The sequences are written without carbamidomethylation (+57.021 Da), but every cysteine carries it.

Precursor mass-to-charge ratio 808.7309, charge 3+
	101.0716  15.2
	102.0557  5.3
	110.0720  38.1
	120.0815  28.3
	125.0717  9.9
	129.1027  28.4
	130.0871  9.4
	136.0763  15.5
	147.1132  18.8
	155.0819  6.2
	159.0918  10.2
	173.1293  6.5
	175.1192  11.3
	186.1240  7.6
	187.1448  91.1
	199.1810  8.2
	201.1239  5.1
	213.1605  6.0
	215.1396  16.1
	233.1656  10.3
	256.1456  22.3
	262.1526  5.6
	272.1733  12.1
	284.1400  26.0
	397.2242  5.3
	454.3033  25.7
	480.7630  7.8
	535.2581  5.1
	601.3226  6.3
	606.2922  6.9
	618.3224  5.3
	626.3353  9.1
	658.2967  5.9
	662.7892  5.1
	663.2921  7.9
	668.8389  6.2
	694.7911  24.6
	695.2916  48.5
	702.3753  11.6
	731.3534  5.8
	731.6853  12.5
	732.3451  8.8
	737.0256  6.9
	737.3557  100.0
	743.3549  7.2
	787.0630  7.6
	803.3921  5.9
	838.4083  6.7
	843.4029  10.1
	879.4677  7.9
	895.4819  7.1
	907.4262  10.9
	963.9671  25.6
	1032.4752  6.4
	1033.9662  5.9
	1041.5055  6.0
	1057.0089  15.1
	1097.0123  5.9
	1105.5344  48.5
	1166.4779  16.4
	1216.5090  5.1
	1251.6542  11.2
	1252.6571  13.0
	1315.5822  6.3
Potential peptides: {"TIPWLENRVPENTMHAMQQ(+0.98)K": 0.60, "TIPWLENRVPENTMHAMQ(+0.98)QK": 0.30}
The doubt is over which residue is modified.
Annotated peaks for the first candidate:
y1 147.1132
y4 535.2581
y5 606.2922
y6 743.3549
y11 1315.5822
y11++ 658.2967
y15++ 907.4262
y16++ 963.9671
y17++ 1057.0089
y18++ 1105.5344
y18+++ 737.3557
b2 215.1396
y1-H2O 129.1027
y1-NH3 130.0871
y18-NH3++ 1097.0123
a2 187.1448
int. IPW 397.2242
imm. Q 101.0716
imm. E 102.0557
imm. H 110.0720
imm. W 159.0918

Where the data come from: The origin of the sample is Homo sapiens. Sample conditions: material: cells; extract: HLA class I bound peptides (immunoprecipitation); fraction: SCX fraction 3. Note that fragmentation was by HCD.